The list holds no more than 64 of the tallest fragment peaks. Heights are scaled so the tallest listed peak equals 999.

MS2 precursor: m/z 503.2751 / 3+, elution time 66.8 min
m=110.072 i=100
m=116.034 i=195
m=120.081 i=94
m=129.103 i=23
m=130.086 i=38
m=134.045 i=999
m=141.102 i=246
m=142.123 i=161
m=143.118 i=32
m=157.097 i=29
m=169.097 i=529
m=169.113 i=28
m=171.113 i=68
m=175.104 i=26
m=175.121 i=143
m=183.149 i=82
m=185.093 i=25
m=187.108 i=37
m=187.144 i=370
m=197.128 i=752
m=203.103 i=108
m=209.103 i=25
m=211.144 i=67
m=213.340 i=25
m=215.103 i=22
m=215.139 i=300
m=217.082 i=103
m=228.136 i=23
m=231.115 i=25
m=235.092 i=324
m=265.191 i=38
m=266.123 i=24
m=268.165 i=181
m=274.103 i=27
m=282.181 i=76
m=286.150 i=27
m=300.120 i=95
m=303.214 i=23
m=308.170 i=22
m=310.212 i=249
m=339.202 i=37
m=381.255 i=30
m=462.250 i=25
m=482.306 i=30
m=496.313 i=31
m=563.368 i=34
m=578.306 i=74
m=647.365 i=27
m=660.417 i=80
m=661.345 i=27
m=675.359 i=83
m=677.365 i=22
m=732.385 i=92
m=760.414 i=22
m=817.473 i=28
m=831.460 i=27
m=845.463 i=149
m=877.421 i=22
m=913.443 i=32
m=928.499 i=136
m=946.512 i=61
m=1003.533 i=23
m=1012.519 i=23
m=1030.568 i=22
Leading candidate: ITLPAVAQAHGLTTD
Confidence in the match: 90%
Error: -0.5 ppm
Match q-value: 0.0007
Fragment assignments: 134.045 y1; 235.092 y2; 913.443 y9; 1012.519 y10; 215.139 b2; 496.313 b5; 116.034 y1-H2O; 217.082 y2-H2O; 197.128 b2-H2O; 310.212 b3-H2O; 187.144 a2; 141.102 internal PA-CO; 143.118 internal AV-CO; 169.097 internal PA; 171.113 internal AV; 183.149 internal LP-CO; 185.093 internal TT-H2O; 203.103 internal TT; 209.103 internal AH; 211.144 internal LP; 266.123 internal AHG; 268.165 internal PAV; 282.181 internal LPA; 308.170 internal HGL; 339.202 internal PAVA; 110.072 imm(H)

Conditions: The sample derives from Microbacterium sp. Sample details: strain: HG3. Digestion enzyme: trypsin. The experiment used Q Exactive HF as its mass spectrometer.